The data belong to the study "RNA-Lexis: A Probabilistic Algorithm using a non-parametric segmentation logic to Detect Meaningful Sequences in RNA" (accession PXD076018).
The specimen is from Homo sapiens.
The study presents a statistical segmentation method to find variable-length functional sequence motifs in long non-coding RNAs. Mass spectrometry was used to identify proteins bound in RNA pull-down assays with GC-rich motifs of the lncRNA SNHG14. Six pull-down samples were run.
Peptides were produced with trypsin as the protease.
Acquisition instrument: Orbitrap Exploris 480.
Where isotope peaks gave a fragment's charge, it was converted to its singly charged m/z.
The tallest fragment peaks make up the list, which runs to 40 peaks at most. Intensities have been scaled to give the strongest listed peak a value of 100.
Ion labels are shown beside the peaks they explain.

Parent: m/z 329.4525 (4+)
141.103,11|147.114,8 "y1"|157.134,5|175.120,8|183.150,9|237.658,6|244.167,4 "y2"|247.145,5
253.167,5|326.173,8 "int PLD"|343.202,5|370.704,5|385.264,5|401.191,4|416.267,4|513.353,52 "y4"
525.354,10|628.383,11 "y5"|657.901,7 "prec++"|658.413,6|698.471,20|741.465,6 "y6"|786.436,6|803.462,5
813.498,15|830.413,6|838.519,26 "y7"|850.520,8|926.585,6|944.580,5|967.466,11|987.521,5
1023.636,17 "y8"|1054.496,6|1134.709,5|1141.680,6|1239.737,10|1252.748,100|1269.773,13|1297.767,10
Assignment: KYK[Carbamidomethyl]PLDLRPK (tentative) / K[Carbamidomethyl]YKPLDLRPK (doubtful) / [Carbamidomethyl]-KYKPLDLRPK (doubtful)
The doubt is over which residue is modified.
Measured neutral mass: 1313.781 Da